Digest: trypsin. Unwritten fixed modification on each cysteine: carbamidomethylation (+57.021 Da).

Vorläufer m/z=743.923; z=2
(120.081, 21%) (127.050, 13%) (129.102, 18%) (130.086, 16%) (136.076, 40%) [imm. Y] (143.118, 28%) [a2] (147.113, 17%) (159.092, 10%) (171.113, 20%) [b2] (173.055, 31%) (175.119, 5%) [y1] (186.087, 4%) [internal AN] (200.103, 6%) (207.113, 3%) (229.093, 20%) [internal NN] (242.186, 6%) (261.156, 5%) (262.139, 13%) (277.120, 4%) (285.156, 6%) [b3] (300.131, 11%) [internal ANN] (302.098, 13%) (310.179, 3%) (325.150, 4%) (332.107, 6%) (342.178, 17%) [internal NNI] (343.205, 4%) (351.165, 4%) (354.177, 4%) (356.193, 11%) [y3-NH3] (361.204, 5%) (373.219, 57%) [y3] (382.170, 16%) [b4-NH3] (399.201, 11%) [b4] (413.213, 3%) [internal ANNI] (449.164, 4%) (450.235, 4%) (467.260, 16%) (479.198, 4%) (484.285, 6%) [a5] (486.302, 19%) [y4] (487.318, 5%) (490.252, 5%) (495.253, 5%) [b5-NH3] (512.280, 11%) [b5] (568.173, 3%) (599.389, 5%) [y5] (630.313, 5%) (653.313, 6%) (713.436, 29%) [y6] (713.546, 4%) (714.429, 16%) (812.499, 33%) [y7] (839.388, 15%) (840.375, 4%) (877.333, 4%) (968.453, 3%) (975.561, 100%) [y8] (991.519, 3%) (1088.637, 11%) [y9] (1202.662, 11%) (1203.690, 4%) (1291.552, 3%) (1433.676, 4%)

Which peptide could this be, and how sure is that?
VANNIYVNLLPTR
Confidence in the match: secure, 99%
Also possible: none
Likely interfering peptide: GDEFAQWYEVDK, 2+, precursor 743.83. Ions: 147.113 y1; 173.055 b2; 262.139 y2; 302.098 b3; 449.164 b4; 490.252 y4; 653.313 y5; 839.388 y6